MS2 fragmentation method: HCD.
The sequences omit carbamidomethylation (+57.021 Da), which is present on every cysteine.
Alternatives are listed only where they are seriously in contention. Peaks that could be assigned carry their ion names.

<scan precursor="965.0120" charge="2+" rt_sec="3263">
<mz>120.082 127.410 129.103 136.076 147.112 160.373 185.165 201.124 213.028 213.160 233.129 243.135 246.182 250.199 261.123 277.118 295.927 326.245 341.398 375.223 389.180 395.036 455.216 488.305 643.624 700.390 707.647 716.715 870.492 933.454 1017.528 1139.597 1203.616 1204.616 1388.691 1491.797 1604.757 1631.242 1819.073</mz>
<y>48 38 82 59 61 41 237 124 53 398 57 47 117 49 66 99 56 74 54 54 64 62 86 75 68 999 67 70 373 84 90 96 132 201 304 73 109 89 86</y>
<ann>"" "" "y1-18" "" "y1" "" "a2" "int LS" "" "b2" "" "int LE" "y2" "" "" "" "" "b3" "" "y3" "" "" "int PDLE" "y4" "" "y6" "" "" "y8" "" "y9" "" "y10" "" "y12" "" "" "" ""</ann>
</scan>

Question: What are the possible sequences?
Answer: VILSQGQWM[+15.9949]GLPDLEVK, probability 99%

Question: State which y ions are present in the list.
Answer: y1, y2, y3, y4, y6, y8, y9, y10 and y12.

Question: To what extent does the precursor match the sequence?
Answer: Calculation gives m/z 965.0111, hence an error of +0.9 ppm.

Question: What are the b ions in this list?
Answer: b2 and b3.